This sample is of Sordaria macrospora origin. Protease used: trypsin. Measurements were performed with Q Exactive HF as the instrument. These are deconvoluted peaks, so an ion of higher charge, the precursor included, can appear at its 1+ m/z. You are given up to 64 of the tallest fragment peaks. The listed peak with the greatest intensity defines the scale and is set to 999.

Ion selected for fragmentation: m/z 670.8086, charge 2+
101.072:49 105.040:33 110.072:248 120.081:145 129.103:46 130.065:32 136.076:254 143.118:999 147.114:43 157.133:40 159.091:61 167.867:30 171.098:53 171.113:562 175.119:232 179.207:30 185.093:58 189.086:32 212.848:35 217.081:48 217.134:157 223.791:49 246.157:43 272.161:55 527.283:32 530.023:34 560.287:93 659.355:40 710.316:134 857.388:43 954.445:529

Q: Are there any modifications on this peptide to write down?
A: No reportable modification.

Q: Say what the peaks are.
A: 120.081 is imm(F); 136.076 is imm(Y); 143.118 is a2; 171.113 is b2; 175.119 is y1; 189.086 is int. TD-CO; 217.081 is int. TD; 272.161 is b3; 710.316 is y6; 857.388 is y7; 954.445 is y8

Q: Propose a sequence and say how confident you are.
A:
- AVTDPFNNGSYR [90%]

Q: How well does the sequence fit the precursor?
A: The deviation from the calculated m/z of 670.8151 is -9.7 ppm.

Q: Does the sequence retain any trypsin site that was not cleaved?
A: It has none.

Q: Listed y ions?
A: y1, y6, y7 and y8.

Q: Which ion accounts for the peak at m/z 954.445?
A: The signal at m/z 954.445 is annotated y8: the last 8 residues (PFNNGSYR), charge 1+.